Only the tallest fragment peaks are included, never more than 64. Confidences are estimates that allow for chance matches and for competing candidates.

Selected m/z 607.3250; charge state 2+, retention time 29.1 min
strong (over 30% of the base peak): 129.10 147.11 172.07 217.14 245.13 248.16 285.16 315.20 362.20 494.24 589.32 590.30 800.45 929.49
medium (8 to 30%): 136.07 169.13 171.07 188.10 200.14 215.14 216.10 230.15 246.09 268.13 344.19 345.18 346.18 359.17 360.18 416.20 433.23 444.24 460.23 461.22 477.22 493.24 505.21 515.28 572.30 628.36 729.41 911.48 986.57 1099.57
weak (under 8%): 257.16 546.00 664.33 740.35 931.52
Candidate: NGLEATIAEPAK (prob. 0.99)
Mods: none
Formula: C52H88N14O19
Error: +0.4 ppm
Share of listed intensity explained: 35%
Cleavages seen: 9 of 11
Protein match: SAP domain-containing protein (acin-1, P91156)
Protein's organism: Caenorhabditis elegans
Measured neutral mass: 1212.635 Da
Order not fixed by the main ion series: N1-G2, P10-A11
Marked peaks: [(147.11, "y1"), (315.20, "y3"), (444.24, "y4"), (515.28, "y5"), (628.36, "y6"), (729.41, "y7"), (800.45, "y8"), (929.49, "y9"), (172.07, "b2"), (285.16, "b3"), (129.10, "y1-H2O"), (200.14, "y2-H2O"), (911.48, "y9-H2O"), (268.13, "b3-NH3"), (257.16, "a3")]

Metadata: Species: Caenorhabditis elegans. Sample conditions: material: embryos; treatment: heat stress (26 °C); extract: GFP-Trap immunoprecipitation. Protein cleavage by trypsin. The mass spectrometer used was Orbitrap Exploris 480, with HCD as the fragmentation method.